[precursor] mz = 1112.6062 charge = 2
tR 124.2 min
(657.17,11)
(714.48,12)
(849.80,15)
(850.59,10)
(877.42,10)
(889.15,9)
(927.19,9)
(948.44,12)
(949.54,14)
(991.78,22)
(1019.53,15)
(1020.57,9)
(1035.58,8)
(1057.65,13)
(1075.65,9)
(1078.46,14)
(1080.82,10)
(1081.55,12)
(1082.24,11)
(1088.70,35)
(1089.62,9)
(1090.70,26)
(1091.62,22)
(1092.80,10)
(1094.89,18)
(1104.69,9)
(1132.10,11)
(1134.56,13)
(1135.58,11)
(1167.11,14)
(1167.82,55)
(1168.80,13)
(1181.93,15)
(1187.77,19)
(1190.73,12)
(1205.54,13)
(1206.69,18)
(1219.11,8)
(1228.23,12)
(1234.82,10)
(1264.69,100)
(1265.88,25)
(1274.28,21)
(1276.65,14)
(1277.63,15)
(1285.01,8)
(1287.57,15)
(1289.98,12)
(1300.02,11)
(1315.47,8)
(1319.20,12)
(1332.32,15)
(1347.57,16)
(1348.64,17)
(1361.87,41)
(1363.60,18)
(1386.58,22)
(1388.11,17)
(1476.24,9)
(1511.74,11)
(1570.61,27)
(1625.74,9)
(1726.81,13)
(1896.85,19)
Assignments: y_9 = 1134.56, y_10 = 1205.54, y_11 = 1276.65, y_12 = 1347.57, b_5 = 714.48, b_6 = 877.42, b_7 = 948.44, b_8 = 1019.53, b_9 = 1090.70, b_8 isotope = 1020.57, b_9 isotope = 1091.62, y_9 isotope = 1135.58, y_12 isotope = 1348.64
Interpretation: [TMT6plex]-VGLTNYAAAYC[Nethylmaleimide]TGLLLAR
Estimated confidence: 90%
PTMs: a TMT 6/10/11-plex tag on the N-terminus and N-ethylmaleimide on C11 | Molecular formula: C98[13C]4H163N24[15N]O28S | Calculated mass: 2223.1925 Da | Precursor mass error: +2.4 ppm | Cleavages seen: 5 of 17 | Protein: Large ribosomal subunit protein uL18 (Rpl5, P47962) | Protein positions: 90-107 | Organism: Mus musculus | Order taken from the database: V1-N5, Y10-R18

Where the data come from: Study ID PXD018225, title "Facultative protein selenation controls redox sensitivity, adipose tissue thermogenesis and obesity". The material is from Mus musculus. Proteins were subjected to digestion with trypsin. Measured on LTQ Orbitrap Velos (CID). MS2 resolution: low (0.5 m/z tolerance).